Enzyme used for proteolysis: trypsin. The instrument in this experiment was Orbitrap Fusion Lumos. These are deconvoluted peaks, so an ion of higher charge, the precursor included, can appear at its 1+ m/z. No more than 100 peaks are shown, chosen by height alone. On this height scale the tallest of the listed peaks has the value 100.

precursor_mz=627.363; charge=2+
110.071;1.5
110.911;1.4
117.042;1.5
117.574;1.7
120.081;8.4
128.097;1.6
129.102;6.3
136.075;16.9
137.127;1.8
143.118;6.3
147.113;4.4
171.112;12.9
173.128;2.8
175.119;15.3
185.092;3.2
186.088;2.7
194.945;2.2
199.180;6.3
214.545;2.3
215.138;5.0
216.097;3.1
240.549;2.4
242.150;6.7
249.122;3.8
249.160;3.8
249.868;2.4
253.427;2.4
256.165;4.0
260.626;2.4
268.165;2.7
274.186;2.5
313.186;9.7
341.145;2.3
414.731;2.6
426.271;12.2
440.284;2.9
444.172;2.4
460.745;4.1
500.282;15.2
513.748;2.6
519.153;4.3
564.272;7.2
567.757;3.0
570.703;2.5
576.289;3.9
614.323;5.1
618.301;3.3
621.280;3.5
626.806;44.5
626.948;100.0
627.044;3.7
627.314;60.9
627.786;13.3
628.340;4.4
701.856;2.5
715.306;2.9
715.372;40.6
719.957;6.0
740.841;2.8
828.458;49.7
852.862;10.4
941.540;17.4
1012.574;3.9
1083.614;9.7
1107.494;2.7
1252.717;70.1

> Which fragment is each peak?
a2 (143.118), b2 (171.112), y1 (175.119), internal-LT (215.138), internal-TN (216.097), b3 (242.150), internal-AAL (256.165), y2 (274.186), b4 (313.186), internal-NPE (341.145), y7^2 (414.731), b5 (426.271), y4 (500.282), y5 (614.323), y6 (715.372), y7 (828.458), y8 (941.540), y9 (1012.574), y10 (1083.614)

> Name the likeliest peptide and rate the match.
AVAALLTNPEVR 99%

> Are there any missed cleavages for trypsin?
No missed sites.

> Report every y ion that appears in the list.
y1, y2, y4, y5, y6, y7, y8, y9 and y10.